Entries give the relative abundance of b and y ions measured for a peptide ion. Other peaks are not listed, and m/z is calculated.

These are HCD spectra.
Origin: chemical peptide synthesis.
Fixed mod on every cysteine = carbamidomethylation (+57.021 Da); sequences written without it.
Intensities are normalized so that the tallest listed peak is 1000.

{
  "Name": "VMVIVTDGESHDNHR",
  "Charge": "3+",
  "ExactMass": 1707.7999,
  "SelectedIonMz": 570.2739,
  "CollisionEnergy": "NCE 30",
  "peakList": {"175.119": [160, "y1"], "231.116": [950, "b2"], "312.178": [40, "y2"], "330.185": [270, "b3"], "383.173": [30, "y6++"], "426.221": [110, "y3"], "443.269": [40, "b4"], "476.205": [220, "y8++"], "533.719": [140, "y9++"], "541.248": [30, "y4"], "584.242": [680, "y10++"], "633.777": [1000, "y11++"], "678.307": [50, "y5"], "690.319": [680, "y12++"], "739.853": [840, "y13++"], "765.339": [150, "y6"], "805.373": [160, "y14++"], "951.403": [190, "y8"], "1066.430": [60, "y9"], "1167.477": [240, "y10"], "1266.546": [50, "y11"]}
}

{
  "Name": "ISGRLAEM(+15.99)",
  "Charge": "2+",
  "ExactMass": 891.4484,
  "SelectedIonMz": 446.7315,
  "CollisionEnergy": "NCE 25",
  "peakList": {"166.053": [270, "y1"], "201.123": [220, "b2"], "295.096": [50, "y2"], "366.133": [20, "y3"], "390.189": [40, "y7++"], "414.246": [40, "b4"], "479.217": [30, "y4"], "598.367": [150, "b6"], "692.340": [440, "y6"], "727.410": [310, "b7"], "779.372": [1000, "y7"]}
}

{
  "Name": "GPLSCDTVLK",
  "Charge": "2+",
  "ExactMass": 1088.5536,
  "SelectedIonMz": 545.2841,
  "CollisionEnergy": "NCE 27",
  "peakList": {"147.113": [110, "y1"], "155.081": [580, "b2"], "260.197": [90, "y2"], "268.166": [200, "b3"], "355.198": [70, "b4"], "359.265": [30, "y3"], "460.313": [60, "y4"], "468.247": [40, "y8++"], "516.773": [250, "y9++"], "575.340": [70, "y5"], "630.255": [20, "b6"], "735.371": [270, "y6"], "822.403": [1000, "y7"], "830.371": [30, "b8"], "935.487": [420, "y8"], "943.455": [30, "b9"]}
}

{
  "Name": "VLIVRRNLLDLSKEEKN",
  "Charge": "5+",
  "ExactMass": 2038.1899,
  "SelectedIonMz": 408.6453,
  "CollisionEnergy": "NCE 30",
  "peakList": {"133.061": [1000, "y1"], "213.160": [231, "b2"], "261.156": [539, "y2"], "324.172": [385, "y5++"], "367.688": [385, "y6++"], "390.198": [385, "y3"], "424.230": [769, "y7++"], "519.241": [846, "y4"], "596.880": [385, "b10++"], "734.368": [385, "y6"]}
}

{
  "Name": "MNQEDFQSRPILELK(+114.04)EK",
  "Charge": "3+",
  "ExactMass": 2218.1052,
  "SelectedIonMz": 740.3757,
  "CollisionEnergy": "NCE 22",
  "peakList": {"147.113": [40, "y1"], "246.091": [330, "b2"], "374.149": [160, "b3"], "503.192": [90, "b4"], "518.293": [40, "y3"], "542.324": [50, "y8++"], "568.743": [100, "b9++"], "620.375": [70, "y9++"], "663.891": [310, "y10++"], "673.812": [40, "b11++"], "727.920": [190, "y11++"], "760.420": [60, "y5"], "794.875": [40, "b13++"], "801.454": [260, "y12++"], "851.417": [40, "b14++"], "858.968": [600, "y13++"], "873.504": [60, "y6"], "923.489": [850, "y14++"], "987.518": [1000, "y15++"], "1044.540": [520, "y16++"], "1083.641": [110, "y8"]}
}

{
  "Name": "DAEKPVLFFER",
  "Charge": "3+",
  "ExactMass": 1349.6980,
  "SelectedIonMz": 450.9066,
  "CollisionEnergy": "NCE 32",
  "peakList": {"175.119": [290, "y1"], "187.071": [150, "b2"], "226.119": [50, "y3++"], "299.653": [40, "y4++"], "304.162": [200, "y2"], "316.114": [50, "b3"], "444.209": [60, "b4"], "451.230": [1000, "y3"], "454.255": [90, "y7++"], "518.303": [20, "y8++"], "541.262": [60, "b5"], "598.298": [910, "y4"], "640.330": [320, "b6"], "711.382": [190, "y5"], "753.414": [100, "b7"], "810.451": [40, "y6"], "907.504": [180, "y7"]}
}